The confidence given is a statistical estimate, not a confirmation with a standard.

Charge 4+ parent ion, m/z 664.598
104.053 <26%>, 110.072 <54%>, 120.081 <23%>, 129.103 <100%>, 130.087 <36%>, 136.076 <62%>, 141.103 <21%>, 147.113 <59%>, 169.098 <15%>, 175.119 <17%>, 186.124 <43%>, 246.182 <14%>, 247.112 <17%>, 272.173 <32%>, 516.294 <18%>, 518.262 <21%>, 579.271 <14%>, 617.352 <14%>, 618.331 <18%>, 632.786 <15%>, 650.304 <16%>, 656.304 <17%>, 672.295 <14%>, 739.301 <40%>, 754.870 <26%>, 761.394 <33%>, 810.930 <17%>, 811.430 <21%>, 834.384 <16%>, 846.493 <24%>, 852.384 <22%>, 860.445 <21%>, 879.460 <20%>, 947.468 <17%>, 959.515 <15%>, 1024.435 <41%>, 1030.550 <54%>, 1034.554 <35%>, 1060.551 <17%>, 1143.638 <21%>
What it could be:
1. ADKENNILHVTDTGIGMTKEELVK - good, 90%
PTMs: none; Formula: C113H191N31O40S; Intensity explained: 48%; Cleavages seen: 10 of 23; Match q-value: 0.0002; Source protein: Endoplasmin-like (LOC116304863, A0A6P8IX34); Protein positions: 145-168; Neutral mass: 2654.363 Da; Residues whose order the peaks leave open: A1-N6, T11-G14, G16-M17, T18-K19, E20-L22
Fragment ions: y1 at 147.113, y2 at 246.182, y5 at 617.352, y7 at 846.493, y9 at 1034.554, y14^2 at 761.394, y15^2 at 810.930, y16^2 at 879.460, b6 at 672.295, b9^2 at 518.262, b14^2 at 754.870, y1-H2O at 129.103, y1-NH3 at 130.087, y8-H2O at 959.515, imm(M) at 104.053, imm(H) at 110.072, y15^2 isotope at 811.430

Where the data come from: The sample was taken from Actinia fragacea. Sample details: extract: SDT buffer protein extract, trypsin digest. The proteins underwent trypsin digestion. Acquisition: HCD on Q Exactive HF.